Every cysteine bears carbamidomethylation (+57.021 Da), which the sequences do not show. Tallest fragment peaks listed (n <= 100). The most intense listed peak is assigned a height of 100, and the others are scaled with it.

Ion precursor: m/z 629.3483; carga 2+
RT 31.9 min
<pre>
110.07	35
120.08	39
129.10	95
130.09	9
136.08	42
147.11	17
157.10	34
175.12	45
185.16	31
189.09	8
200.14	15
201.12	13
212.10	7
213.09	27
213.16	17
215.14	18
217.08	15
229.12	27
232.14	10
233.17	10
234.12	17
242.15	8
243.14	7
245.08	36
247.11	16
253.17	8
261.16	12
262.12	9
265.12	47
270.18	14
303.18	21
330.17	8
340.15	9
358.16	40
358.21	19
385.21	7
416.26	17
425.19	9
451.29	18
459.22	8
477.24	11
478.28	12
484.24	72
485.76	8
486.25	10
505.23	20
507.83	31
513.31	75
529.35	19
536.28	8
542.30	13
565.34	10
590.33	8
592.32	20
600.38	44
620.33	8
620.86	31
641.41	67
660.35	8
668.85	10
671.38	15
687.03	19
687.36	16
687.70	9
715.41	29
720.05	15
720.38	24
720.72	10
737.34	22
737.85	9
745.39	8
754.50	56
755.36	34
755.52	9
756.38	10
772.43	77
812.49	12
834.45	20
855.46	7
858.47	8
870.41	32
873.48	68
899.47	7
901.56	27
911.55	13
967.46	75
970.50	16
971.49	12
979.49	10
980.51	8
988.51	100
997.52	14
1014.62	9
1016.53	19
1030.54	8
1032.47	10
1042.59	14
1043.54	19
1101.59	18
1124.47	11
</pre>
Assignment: GVIDTGN[Deamidated]ALIQR
Confidence: 0.90
Mods: deamidation on N7
Formula: C53H92N16O19
Precursor error: +7.6 ppm
Measured neutral mass: 1256.682 Da
Order not fixed by the main ion series: G1-V2
Peaks accounted for: a2 (129.10) | b2 (157.10) | y1 (175.12) | b3 (270.18) | y2 (303.18) | internal IDT (330.17) | y6²⁺ (358.21) | b4 (385.21) | y3 (416.26) | y9-H2O²⁺ (485.76) | b5 (486.25) | y4 (529.35) | y10-H2O²⁺ (542.30) | y11-NH3²⁺ (592.32) | y5 (600.38) | prec-H2O²⁺ (620.33) | y6 (715.41) | y7 (772.43) | y8 (873.48) | y9-H2O (970.50) | y9-NH3 (971.49) | y9 (988.51) | y10 (1101.59)

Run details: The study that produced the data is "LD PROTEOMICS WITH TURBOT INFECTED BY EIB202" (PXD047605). Derived from Scophthalmus maximus. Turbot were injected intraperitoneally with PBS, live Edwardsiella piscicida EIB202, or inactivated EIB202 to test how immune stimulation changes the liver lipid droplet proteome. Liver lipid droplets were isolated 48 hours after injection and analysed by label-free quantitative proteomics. Conditions of this sample: material: liver lipid droplets; time: 48 hours post-injection; treatment: PBS injection (control). The peptides result from digestion with trypsin. Instrument: Q Exactive HF; fragmentation: HCD.